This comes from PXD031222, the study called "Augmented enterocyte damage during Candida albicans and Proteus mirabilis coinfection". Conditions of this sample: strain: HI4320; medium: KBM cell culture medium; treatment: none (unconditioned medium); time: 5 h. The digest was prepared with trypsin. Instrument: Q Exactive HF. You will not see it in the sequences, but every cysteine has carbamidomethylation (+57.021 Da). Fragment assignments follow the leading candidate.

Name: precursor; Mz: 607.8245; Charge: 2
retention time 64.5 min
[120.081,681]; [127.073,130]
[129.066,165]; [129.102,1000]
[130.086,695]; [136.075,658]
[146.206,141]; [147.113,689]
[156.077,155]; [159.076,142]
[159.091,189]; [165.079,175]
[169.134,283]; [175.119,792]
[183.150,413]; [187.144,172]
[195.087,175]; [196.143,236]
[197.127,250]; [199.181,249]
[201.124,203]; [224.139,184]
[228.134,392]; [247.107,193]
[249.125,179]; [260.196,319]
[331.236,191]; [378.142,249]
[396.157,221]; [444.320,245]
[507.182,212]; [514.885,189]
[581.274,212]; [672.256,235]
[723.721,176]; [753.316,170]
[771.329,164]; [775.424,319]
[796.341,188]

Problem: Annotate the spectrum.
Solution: y1 at 147.113 | y2 at 260.196 | y3 at 331.236 | y4 at 444.320 | b3 at 396.157 | b5 at 672.256 | b6 at 771.329 | y1-H2O at 129.102 | y1-NH3 at 130.086 | b3-H2O at 378.142 | b4-H2O at 507.182 | b6-H2O at 753.316 | immonium F at 120.081

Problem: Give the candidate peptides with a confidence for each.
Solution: EEHEFVLALK [secure]